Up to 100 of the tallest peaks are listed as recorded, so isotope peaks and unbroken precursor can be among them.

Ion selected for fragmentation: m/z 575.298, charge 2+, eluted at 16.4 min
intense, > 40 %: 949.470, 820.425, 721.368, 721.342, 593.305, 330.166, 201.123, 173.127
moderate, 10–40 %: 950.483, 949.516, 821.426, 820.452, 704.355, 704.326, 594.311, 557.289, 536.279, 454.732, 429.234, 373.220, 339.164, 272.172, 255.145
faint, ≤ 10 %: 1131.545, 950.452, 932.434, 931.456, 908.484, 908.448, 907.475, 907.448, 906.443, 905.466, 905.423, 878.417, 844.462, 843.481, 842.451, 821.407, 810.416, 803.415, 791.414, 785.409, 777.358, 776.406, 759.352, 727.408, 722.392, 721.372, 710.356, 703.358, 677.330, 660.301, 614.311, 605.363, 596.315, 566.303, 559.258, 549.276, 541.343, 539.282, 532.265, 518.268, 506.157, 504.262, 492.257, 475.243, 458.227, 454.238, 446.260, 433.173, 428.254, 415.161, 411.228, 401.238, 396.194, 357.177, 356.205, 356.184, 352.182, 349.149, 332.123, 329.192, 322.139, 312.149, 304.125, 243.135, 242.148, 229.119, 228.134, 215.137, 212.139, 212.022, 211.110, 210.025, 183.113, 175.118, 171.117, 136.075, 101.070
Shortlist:
1. SLEVQGYTPR (0.99)
Modified residues: none
Elemental formula: C50H80N14O17
Monoisotopic mass: 1148.5826 Da
Share of listed intensity explained: 74%
Bond coverage: 8 of 9
Measured neutral mass: 1148.581 Da
Order not fixed by the main ion series: S1-L2
Fragment annotation:
m/z 175.118: y1
m/z 272.172: y2
m/z 373.220: y3
m/z 536.279: y4
m/z 593.305: y5
m/z 721.368: y6
m/z 820.425: y7
m/z 949.470: y8
m/z 475.243: y8^2
m/z 201.123: b2
m/z 330.166: b3
m/z 429.234: b4
m/z 557.289: b5
m/z 614.311: b6
m/z 777.358: b7
m/z 878.417: b8
m/z 255.145: y2-17
m/z 356.184: y3-17
m/z 518.268: y4-18
m/z 703.358: y6-18
m/z 704.326: y6-17
m/z 352.182: y6-18^2
m/z 803.415: y7-17
m/z 931.456: y8-18
m/z 932.434: y8-17
m/z 183.113: b2-18
m/z 312.149: b3-18
m/z 411.228: b4-18
m/z 539.282: b5-18
m/z 596.315: b6-18
m/z 759.352: b7-18
m/z 173.127: a2
m/z 401.238: a4
m/z 566.303: prec-18^2
m/z 211.110: internal-EV-18
m/z 215.137: internal-LE-28
m/z 228.134: internal-VQ
m/z 229.119: internal-EV
m/z 243.135: internal-LE
m/z 304.125: internal-GYT-18
m/z 322.139: internal-GYT
m/z 339.164: internal-EVQ-18
m/z 349.149: internal-QGY
m/z 357.177: internal-EVQ
m/z 101.070: imm(Q)
m/z 136.075: imm(Y)
m/z 594.311: y5 iso1
m/z 821.426: y7 iso1
m/z 950.483: y8 iso1

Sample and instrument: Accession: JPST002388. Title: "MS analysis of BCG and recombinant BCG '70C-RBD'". The study checks expression of a recombinant fusion protein (MPB70 C-terminal region with the SARS-CoV-2 spike receptor-binding domain) in Mycobacterium bovis BCG. Culture filtrate and cell lysate of parental BCG and recombinant BCG 70C-RBD were separated by SDS-PAGE, and bands near 40 and 60 kDa were analysed by LC-MS/MS. The sample: organism: Mycobacterium bovis BCG; medium: Sauton medium; extract: SDS-PAGE gel band, in-gel trypsin digest. The digesting enzyme was trypsin. Acquisition instrument: TripleTOF 5600.